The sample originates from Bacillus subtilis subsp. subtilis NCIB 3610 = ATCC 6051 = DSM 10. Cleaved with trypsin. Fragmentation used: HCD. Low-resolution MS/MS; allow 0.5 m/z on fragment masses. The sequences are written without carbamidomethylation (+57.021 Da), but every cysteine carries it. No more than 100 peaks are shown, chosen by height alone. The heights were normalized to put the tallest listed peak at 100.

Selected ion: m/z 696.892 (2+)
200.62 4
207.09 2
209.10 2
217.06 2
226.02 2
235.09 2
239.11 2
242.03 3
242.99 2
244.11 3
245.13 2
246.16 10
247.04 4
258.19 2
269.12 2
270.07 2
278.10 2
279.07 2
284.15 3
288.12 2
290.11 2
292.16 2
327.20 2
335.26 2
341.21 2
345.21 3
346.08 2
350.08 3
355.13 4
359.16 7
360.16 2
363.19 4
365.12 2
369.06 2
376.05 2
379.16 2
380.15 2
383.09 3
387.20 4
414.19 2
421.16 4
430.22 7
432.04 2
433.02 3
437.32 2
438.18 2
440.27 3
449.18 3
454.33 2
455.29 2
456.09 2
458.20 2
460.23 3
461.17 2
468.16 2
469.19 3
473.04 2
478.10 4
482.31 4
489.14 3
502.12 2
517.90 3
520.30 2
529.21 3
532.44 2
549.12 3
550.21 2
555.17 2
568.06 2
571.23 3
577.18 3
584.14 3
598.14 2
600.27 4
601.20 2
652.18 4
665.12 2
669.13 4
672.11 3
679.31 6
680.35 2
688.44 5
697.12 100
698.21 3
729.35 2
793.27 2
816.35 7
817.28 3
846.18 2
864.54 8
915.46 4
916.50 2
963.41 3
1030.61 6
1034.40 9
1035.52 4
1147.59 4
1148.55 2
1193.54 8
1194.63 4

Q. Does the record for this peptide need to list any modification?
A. No reportable modification.

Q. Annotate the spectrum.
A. y2 at 246.16, y3 at 359.16, y4 at 430.22, y5 at 529.21, y6 at 600.27, y7 at 729.35, y7²⁺ at 365.12, y8 at 816.35, y9 at 915.46, y9²⁺ at 458.20, y10 at 1030.61, y11 at 1193.54, b3 at 363.19, b4 at 478.10, b5 at 577.18, b7 at 793.27, b9 at 963.41, b10 at 1034.40, b11 at 1147.59, y3-H2O at 341.21, b4-H2O at 460.23, a3 at 335.26, y3 iso1 at 360.16, y8 iso1 at 817.28, y9 iso1 at 916.50, b10 iso1 at 1035.52, b11 iso1 at 1148.55, y11 iso1 at 1194.63

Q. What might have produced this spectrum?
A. KAYDVSEAVALVK (confidence 0.99)

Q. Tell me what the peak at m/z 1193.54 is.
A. m/z 1193.54 = y11; the last 11 residues (YDVSEAVALVK), charge 1+.

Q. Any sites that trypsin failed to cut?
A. Yes: after K1 (1 in all).